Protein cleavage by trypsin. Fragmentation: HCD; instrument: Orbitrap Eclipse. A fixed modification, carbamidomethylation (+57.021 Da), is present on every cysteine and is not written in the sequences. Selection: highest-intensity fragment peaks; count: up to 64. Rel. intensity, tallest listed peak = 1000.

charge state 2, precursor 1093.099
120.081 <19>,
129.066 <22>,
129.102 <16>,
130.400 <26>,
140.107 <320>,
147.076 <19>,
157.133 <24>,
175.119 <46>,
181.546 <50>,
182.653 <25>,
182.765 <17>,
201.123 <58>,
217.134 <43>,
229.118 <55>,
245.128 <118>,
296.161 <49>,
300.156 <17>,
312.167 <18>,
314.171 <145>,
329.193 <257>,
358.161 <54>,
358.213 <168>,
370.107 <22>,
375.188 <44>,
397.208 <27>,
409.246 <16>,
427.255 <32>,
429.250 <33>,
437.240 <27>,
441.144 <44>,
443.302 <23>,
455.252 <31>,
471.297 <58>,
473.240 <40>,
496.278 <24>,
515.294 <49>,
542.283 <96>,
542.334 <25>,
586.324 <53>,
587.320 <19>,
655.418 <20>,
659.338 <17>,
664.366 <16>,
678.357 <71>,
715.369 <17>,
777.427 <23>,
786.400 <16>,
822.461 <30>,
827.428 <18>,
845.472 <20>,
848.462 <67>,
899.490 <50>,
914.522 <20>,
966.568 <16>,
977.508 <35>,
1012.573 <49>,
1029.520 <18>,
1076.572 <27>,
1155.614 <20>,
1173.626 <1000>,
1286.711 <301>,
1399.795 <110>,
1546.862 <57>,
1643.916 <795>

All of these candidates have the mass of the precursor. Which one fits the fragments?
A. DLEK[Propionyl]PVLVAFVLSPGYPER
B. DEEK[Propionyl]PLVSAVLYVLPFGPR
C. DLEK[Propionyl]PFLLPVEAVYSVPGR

Select C (DLEK[Propionyl]PFLLPVEAVYSVPGR). Count the b and y ions that match: 8 for A, 2 for B and 22 for C.

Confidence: 90%
What each peak is:
120.081	imm. F
175.119	y1
201.123	a2
217.134	int(PF-CO)
229.118	b2
245.128	int(PF)
296.161	int(EK[Propionyl]-H2O)
300.156	int(VEA)
312.167	y3-NH3
314.171	int(EK[Propionyl])
329.193	y3
358.161	b3
358.213	int(PFL)
397.208	int(PVEA)
409.246	int(LEK[Propionyl]-H2O)
427.255	int(LEK[Propionyl])
429.250	int(K[Propionyl]PF)
471.297	int(PFLL)
496.278	int(PVEAV)
515.294	y5
542.283	b4
542.334	int(K[Propionyl]PFL)
587.320	y11++
659.338	int(PVEAVY)
678.357	y6
777.427	y7
786.400	b6
822.461	y15++
848.462	y8
899.490	b7
914.522	y16++
977.508	y9
1012.573	b8
1076.572	y10
1155.614	y11-H2O
1173.626	y11
1286.711	y12
1399.795	y13
1546.862	y14
1643.916	y15